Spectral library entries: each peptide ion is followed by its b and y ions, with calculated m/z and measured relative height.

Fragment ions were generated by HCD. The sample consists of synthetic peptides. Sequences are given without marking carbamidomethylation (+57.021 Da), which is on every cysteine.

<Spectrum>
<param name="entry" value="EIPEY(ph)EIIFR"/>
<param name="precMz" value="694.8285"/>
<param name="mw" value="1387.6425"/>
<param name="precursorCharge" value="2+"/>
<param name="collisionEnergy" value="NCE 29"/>
<masses>175.119 243.134 322.187 435.271 573.765 712.259 920.428 1049.470 1146.523</masses>
<heights>1.0 1.0 2.0 2.0 100.0 1.0 4.0 3.0 13.0</heights>
<assignment>"y1" "b2" "y2" "y3" "y8(2+)" "b5" "y6" "y7" "y8"</assignment>
</Spectrum>

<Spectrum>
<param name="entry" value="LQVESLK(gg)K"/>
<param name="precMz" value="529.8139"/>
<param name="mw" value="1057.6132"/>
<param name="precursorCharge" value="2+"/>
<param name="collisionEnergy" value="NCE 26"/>
<masses>147.113 242.150 341.218 389.251 409.243 470.261 473.272 502.335 589.367 718.409 817.478 912.515 945.536</masses>
<heights>3.0 63.0 9.0 5.0 2.0 2.0 7.0 3.0 13.0 32.0 100.0 3.0 4.0</heights>
<assignment>"y1" "b2" "b3" "y2" "y6(2+)" "b4" "y7(2+)" "y3" "y4" "y5" "y6" "b7" "y7"</assignment>
</Spectrum>

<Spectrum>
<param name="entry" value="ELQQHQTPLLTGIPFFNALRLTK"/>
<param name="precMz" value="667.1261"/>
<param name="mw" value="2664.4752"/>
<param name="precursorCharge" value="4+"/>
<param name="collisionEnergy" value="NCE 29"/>
<masses>147.113 248.160 361.245 402.905 433.212 481.738 481.793 517.346 538.280 555.327 601.029 603.853 630.430 645.346 660.395 673.857 688.906 701.467 730.399 739.430 764.369 795.972 808.457 815.510 852.514 865.416 901.040 962.578 1075.553 1109.647 1188.637 1206.699 1376.805</masses>
<heights>4.0 3.0 2.0 3.0 5.0 3.0 2.0 2.0 7.0 4.0 9.0 100.0 3.0 2.0 7.0 3.0 22.0 3.0 1.0 40.0 4.0 29.0 1.0 7.0 7.0 17.0 14.0 8.0 9.0 4.0 2.0 33.0 2.0</heights>
<assignment>"y1" "y2" "y3" "y10(3+)" "b7(2+)" "b8(2+)" "y8(2+)" "y4" "b9(2+)" "y9(2+)" "y16(3+)" "y10(2+)" "y5" "b11(2+)" "y11(2+)" "b12(2+)" "y12(2+)" "y6" "b13(2+)" "y13(2+)" "b6" "y14(2+)" "y21(3+)" "y7" "y15(2+)" "b7" "y16(2+)" "y8" "b9" "y9" "b10" "y10" "y12"</assignment>
</Spectrum>

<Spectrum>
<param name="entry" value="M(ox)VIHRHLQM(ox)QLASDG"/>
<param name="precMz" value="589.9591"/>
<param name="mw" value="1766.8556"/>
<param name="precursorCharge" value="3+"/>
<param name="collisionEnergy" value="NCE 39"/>
<masses>191.066 247.111 278.098 360.195 395.711 452.253 497.254 516.282 589.800 653.355 653.829 710.371 790.414 903.498</masses>
<heights>75.0 21.0 15.0 17.0 18.0 19.0 9.0 90.0 100.0 11.0 99.0 13.0 7.0 13.0</heights>
<assignment>"y2" "b2" "y3" "b3" "b6(2+)" "b7(2+)" "b4" "b8(2+)" "b9(2+)" "b5" "b10(2+)" "b11(2+)" "b6" "b7"</assignment>
</Spectrum>

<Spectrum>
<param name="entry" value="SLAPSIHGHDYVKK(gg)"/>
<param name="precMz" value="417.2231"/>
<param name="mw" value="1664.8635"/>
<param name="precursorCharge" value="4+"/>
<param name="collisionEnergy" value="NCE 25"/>
<masses>201.123 261.156 272.160 383.708 389.251 433.226 452.238 465.577 480.749 488.319 489.256 549.278 605.820 649.336 651.382 697.862 766.409 903.468 960.490</masses>
<heights>36.0 5.0 5.0 1.0 5.0 3.0 3.0 100.0 6.0 3.0 36.0 16.0 8.0 49.0 6.0 28.0 6.0 2.0 3.0</heights>
<assignment>"b2" "y1" "b3" "y5(2+)" "y2" "y10(3+)" "y6(2+)" "y11(3+)" "y7(2+)" "y3" "y12(3+)" "y8(2+)" "y9(2+)" "y10(2+)" "y4" "y11(2+)" "y5" "y6" "y7"</assignment>
</Spectrum>

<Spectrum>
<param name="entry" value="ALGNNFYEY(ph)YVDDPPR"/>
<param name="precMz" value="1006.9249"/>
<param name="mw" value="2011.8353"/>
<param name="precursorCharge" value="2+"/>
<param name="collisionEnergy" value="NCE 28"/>
<masses>175.119 185.128 242.150 272.172 356.193 369.224 470.236 484.251 599.278 617.304 698.347 861.410 1104.440 1152.440 1233.482 1396.546 1543.614 1644.625 1657.657</masses>
<heights>6.0 6.0 2.0 1.0 1.0 100.0 3.0 9.0 9.0 4.0 6.0 10.0 13.0 1.0 14.0 25.0 8.0 1.0 3.0</heights>
<assignment>"y1" "b2" "b3" "y2" "b4" "y3" "b5" "y4" "y5" "b6" "y6" "y7" "y8" "b9" "y9" "y10" "y11" "b13" "y12"</assignment>
</Spectrum>